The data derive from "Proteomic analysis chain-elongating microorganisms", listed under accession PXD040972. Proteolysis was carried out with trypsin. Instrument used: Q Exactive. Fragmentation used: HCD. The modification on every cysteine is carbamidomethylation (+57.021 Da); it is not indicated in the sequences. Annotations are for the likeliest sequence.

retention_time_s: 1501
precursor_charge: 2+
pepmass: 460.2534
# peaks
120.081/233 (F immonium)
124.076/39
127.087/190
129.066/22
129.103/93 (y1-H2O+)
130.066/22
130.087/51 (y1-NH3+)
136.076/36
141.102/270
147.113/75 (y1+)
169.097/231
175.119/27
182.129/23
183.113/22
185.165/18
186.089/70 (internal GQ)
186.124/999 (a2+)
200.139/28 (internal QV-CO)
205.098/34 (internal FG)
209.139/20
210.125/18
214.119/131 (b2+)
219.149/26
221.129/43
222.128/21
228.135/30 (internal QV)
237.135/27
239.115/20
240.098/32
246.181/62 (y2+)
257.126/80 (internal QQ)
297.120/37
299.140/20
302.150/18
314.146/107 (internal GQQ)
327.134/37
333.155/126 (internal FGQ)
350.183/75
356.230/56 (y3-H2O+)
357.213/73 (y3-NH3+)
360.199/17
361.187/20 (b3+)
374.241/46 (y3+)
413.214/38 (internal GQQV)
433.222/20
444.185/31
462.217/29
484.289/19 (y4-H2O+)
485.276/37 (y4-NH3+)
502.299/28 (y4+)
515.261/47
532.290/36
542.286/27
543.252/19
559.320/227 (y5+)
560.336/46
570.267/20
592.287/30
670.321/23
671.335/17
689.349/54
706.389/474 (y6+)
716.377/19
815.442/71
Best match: NVFGQQVK
Match probability: 99%
Molecular formula: C41H66N12O12
Error: -0.1 ppm
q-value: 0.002
Observed mass: 918.492 Da
Residues whose order the peaks leave open: N1-V2